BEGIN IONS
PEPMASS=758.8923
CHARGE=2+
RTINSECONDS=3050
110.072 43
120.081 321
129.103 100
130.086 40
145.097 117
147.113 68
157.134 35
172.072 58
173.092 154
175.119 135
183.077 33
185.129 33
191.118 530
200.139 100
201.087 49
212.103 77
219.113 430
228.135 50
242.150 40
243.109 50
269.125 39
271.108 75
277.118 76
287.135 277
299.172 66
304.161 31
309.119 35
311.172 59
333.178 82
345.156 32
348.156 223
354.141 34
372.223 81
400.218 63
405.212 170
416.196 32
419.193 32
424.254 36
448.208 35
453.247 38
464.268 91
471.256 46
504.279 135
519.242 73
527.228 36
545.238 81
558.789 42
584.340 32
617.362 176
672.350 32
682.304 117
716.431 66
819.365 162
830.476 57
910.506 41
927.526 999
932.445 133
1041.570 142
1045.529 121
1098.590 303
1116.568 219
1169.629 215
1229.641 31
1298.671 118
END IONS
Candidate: AFEAGNPNVLVTER, high
Modifications: none; Calculated monoisotopic mass: 1515.7682 Da; Precursor error: +1.2 ppm; Species: Myxococcus xanthus; Observed mass: 1515.770 Da; Order not shown by the fragments: A1-F2
Ions assigned:
- 120.081: imm. F
- 172.072: internal GN
- 173.092: internal EA-CO
- 175.119: y1
- 183.077: internal EA-H2O
- 191.118: a2
- 201.087: internal EA
- 212.103: internal NP
- 219.113: b2
- 243.109: internal AGN
- 269.125: internal GNP
- 277.118: internal FE
- 287.135: y2-NH3
- 304.161: y2
- 311.172: internal PNV
- 348.156: b3
- 405.212: y3
- 419.193: b4
- 424.254: internal PNVL
- 464.268: y8++
- 504.279: y4
- 617.362: y5
- 716.431: y6
- 830.476: y7
- 910.506: y8-NH3
- 927.526: y8
- 1041.570: y9
- 1098.590: y10
- 1169.629: y11
- 1298.671: y12

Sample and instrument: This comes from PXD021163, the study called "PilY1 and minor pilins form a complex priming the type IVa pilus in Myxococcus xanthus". Sample origin: Myxococcus xanthus DK 1622. Recorded for this sample: strain: DK1622 derivative. Proteolytic enzyme: trypsin. Acquisition was done on Q Exactive.